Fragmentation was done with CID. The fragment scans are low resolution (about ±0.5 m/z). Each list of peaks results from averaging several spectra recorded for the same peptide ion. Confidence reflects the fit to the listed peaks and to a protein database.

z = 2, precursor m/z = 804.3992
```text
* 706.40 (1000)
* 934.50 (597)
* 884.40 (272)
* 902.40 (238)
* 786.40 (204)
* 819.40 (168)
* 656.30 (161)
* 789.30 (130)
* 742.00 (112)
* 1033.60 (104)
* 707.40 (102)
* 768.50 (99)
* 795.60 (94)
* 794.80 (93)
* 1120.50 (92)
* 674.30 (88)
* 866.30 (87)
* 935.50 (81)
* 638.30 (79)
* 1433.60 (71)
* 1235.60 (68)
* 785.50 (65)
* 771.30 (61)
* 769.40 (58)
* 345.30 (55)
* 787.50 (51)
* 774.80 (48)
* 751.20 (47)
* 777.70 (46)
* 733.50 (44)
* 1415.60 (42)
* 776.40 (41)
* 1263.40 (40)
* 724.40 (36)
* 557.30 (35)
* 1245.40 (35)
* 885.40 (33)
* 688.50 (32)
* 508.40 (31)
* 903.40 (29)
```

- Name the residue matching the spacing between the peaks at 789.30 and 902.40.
  gap=113.10; residue=leucine or isoleucine (L/I); residue mass=113.08

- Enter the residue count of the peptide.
  Its length is 15 residues.

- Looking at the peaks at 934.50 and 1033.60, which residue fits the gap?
  The separation is 99.10, consistent with valine (V) at residue mass 99.07.

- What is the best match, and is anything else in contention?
  AATEDSVDLPTYAVR (prob. 99%)

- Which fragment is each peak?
  y3: 345.30
b6-H2O: 557.30
b7-H2O: 656.30
b7: 674.30
y6-H2O: 688.50
y6: 706.40
y6 isotope: 707.40
y13-H2O++: 724.40
y13++: 733.50
b8-H2O: 771.30
b8: 789.30
prec-H2O++: 795.60
y7: 819.40
b9-H2O: 884.40
b9: 902.40
b9 isotope: 903.40
y8: 934.50
y8 isotope: 935.50
y9: 1033.60
y10: 1120.50
b14-H2O: 1415.60
b14: 1433.60